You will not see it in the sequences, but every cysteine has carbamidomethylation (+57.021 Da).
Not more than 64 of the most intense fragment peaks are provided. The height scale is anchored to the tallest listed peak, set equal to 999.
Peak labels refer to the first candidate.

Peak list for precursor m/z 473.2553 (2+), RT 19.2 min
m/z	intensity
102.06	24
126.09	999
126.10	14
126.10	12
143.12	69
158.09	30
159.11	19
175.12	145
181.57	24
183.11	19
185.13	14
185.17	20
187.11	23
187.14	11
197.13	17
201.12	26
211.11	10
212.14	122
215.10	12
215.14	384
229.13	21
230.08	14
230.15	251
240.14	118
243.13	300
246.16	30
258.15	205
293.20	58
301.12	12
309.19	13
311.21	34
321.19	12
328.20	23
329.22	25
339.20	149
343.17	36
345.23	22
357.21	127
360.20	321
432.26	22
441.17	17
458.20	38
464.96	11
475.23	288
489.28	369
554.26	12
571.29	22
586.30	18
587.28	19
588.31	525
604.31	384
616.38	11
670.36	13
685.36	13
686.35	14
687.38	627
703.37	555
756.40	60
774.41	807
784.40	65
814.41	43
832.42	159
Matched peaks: 102.06 imm(E), 126.09 imm(K(ac)-NH3), 143.12 imm(K(ac)), 158.09 y1-NH3, 175.12 y1, 215.14 a2, 243.13 b2, 328.20 y2-NH3, 345.23 y2, 432.26 y3, 489.28 y4, 586.30 y5-H2O, 587.28 y5-NH3, 604.31 y5, 685.36 y6-H2O, 686.35 y6-NH3, 703.37 y6, 814.41 y7-H2O, 832.42 y7
Likeliest peptide: LEVDGSK[+42.0106]R
Estimated confidence: firm
PTMs: acetylation on K7; Precursor error: +3.5 ppm; Share of listed intensity explained: 46%; Bonds covered: 7 of 7; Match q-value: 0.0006; Protein match: Probable alpha-1,6-mannosyltransferase MNN11 (MNN11, P46985); Species: Saccharomyces cerevisiae; Measured neutral mass: 944.496 Da

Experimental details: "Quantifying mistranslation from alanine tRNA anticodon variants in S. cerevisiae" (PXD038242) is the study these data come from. The material is from Saccharomyces cerevisiae. Recorded for this sample: material: cells; medium: medium lacking leucine and uracil. The proteins underwent trypsin digestion. For these measurements the instrument was Orbitrap Eclipse and fragmentation was done by HCD.